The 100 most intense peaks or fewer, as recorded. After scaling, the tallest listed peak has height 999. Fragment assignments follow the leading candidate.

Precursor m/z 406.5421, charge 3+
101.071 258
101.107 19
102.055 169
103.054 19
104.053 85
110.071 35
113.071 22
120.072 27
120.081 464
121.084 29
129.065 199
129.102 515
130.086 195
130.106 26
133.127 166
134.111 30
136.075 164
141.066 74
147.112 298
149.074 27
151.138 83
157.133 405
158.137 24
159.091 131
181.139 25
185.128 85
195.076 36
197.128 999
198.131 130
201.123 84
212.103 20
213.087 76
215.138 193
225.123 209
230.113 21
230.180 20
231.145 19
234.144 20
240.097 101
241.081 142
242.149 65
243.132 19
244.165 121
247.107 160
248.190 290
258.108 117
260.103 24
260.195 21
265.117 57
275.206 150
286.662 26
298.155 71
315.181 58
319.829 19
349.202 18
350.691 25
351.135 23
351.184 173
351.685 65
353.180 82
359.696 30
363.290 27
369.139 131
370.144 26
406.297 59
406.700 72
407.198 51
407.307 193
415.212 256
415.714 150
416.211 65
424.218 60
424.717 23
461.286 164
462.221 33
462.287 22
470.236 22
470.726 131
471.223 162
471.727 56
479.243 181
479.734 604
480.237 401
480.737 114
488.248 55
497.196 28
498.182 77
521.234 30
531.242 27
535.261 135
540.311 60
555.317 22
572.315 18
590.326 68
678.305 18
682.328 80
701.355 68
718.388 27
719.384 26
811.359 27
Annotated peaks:
147.112: y1 +K
275.206: y2 +K
461.286: y3 +W
231.145: y3++
590.326: y4 +E
718.388: y5 +Q
359.696: y5++
424.218: y6++ +E
488.248: y7++ +Q
243.132: b2 +EL
129.102: y1-H2O
130.086: y1-NH3
572.315: y4-H2O
286.662: y4-H2O++
701.355: y5-NH3
350.691: y5-H2O++
351.184: y5-NH3++
415.212: y6-H2O++
479.243: y7-H2O++
479.734: y7-NH3++
225.123: b2-H2O
353.180: b3-H2O
102.055: a1
215.138: a2
101.071: immonium Q
101.107: immonium K
159.091: immonium W
130.106: y1-H2O isotope
351.685: y5-NH3++ isotope
415.714: y6-H2O++ isotope
424.717: y6++ isotope
462.287: y3 isotope
480.237: y7-NH3++ isotope
480.737: y7-NH3++ 2nd isotope
Rank 1: ELQEQEWKK (confidence 99%)
Molecular formula: C54H84N14O18
Mass error: -3.6 ppm
Explained intensity: 44%
Order not shown by the fragments: E1-L2

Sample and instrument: Species of origin: Homo sapiens. The sample: extract: whole proteome; method: triplex SILAC (light/medium/heavy), basic reversed-phase fractionation, Q Exactive; silac mix: light lenalidomide 1 uM, medium lenalidomide 10 uM, heavy DMSO; fraction: 08. Enzyme: trypsin. Precursors were fragmented using HCD.